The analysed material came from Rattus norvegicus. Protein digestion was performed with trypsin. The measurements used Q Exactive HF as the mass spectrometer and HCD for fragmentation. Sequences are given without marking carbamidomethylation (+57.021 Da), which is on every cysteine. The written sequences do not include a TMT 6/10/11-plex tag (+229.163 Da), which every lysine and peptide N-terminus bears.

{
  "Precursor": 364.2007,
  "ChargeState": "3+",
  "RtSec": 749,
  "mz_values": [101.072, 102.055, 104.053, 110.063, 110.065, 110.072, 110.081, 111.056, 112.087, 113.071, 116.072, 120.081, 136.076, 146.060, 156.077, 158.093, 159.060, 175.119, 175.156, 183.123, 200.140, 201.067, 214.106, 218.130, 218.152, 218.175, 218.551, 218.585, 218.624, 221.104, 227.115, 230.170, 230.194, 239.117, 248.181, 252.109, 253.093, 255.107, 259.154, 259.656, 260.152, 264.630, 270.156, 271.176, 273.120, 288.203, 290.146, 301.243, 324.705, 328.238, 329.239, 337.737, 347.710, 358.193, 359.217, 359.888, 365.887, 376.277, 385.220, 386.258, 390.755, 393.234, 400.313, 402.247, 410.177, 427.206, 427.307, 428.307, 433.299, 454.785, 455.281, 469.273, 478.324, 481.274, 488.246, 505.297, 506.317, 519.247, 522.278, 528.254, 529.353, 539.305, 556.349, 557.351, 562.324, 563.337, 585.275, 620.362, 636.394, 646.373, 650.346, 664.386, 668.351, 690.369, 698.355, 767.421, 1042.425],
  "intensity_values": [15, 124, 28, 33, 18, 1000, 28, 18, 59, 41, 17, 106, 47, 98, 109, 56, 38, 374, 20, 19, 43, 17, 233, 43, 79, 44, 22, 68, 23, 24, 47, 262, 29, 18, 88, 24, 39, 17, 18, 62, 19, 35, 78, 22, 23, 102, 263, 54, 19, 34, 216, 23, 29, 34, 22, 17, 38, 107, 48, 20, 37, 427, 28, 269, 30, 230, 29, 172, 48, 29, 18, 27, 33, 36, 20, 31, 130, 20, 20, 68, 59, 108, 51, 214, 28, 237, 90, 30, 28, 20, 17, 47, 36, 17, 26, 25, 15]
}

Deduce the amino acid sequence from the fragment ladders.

Precursor neutral mass is 1089.580 Da (m/z 364.2007, charge state 3+).

We read the y series from the C-terminus, starting from water plus a proton (19.018):
y1 175.119: +156.101 = R
y2 290.146: +115.027 = D
y3 427.206: +137.060 = H
y4 528.254: +101.048 = T
y5 585.275: +57.021 = G
y6 698.355: +113.080 = L/I
Delta mass, final y ion to intact peptide (MH+): 392.23 = Y with the terminal +229.16

The b-ion series, read from the N-terminus, with a start of 1.007 (one proton):
b1 393.234: +392.227 = Y with the terminal +229.16
b2 506.317: +113.083 = L/I
b3 563.337: +57.020 = G
b4 664.386: +101.049 = T
End of the b ladder to MH+ - H2O: 408.19 = residues left unassigned

The match is the peptide YLGTHDR. Its calculated mass is 1089.577 Da. Note that the steps do not separate L from I.

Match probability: 99%
Peak assignments: immonium H = 110.07 | immonium R-NH3 = 112.09 | immonium Y = 136.08 | y1-NH3 = 158.09 | y1 = 175.12 | y3^2 = 214.11 | whole tag = 230.17 | int. HD = 253.09 | y4^2 = 264.63 | y2-NH3 = 273.12 | y2 = 290.15 | prec-H2O^3 = 358.19 | b1 = 393.23 | y3-NH3 = 410.18 | y3 = 427.21 | a2 = 478.32 | b2 = 506.32 | y4 = 528.25 | b3 = 563.34 | y5 = 585.28 | a4 = 636.39 | b4-H2O = 646.37 | b4 = 664.39 | y6 = 698.36